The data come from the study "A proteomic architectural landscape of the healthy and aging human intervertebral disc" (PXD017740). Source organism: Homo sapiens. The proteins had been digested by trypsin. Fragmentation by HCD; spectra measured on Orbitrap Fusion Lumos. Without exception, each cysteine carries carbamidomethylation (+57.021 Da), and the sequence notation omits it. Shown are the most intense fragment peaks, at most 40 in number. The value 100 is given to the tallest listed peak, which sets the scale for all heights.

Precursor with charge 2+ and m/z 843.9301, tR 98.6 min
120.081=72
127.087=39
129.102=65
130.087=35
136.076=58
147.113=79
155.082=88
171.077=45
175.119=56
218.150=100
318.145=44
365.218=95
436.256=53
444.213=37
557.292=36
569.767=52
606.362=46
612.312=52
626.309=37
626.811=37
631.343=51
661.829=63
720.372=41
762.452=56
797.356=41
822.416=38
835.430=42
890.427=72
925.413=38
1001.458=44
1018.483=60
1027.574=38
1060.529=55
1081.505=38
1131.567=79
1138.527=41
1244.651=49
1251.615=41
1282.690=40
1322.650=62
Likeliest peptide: PGYSGPTHQGVGLAFAK
Conf.: 99%
Mods: none
Molecular formula: C77H115N21O22
Monoisotopic mass: 1685.8526 Da
Backbone bonds with an ion: 12 of 16
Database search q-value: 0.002
Measured neutral mass: 1685.846 Da
Order not fixed by the main ion series: P1-G2, G5-T7, G10-V11
Peak annotations:
y2	218.150
y3	365.218
b2	155.082
y1	147.113
immonium F	120.081
y1-H2O	129.102
b14 2+	661.829
b14	1322.650
immonium Y	136.076
y8	762.452
y4	436.256
b12 2+	569.767
y6	606.362
b3	318.145
b13	1251.615
b8	797.356
b12	1138.527
y13	1282.690
a2	127.087
y10	1027.574
b9	925.413
b11	1081.505
b13 2+ 13C	626.811
b13 2+	626.309
y1-NH3	130.087